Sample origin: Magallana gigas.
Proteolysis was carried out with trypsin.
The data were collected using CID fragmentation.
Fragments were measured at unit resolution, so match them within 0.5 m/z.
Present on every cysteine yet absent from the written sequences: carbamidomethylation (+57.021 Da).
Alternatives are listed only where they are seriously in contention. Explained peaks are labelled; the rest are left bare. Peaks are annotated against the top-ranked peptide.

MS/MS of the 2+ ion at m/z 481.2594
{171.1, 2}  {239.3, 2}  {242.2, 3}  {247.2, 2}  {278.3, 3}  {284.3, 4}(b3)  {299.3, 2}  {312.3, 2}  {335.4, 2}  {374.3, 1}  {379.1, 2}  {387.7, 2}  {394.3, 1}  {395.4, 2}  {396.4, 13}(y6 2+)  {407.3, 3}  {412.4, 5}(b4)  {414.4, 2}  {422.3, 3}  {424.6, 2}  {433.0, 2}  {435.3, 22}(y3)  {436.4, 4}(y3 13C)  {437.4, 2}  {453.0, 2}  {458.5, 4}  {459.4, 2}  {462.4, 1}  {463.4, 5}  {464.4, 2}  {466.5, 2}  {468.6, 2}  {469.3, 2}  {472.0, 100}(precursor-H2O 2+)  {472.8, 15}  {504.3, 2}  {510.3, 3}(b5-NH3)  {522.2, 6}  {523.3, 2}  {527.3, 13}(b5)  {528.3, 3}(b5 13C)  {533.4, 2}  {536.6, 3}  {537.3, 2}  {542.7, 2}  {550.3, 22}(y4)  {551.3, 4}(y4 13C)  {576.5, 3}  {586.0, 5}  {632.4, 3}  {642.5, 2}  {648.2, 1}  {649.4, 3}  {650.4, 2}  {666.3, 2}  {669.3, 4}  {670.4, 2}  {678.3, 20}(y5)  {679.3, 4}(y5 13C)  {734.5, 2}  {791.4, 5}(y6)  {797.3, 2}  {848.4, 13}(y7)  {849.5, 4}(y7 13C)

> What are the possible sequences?
IGLQDPYR
Reliability: confident, 98%

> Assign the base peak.
At m/z 472.0 the ion is precursor-H2O 2+, which denotes the whole peptide after loss of water.

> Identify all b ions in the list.
b3, b4 and b5.

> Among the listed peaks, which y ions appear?
y3, y4, y5, y6 and y7.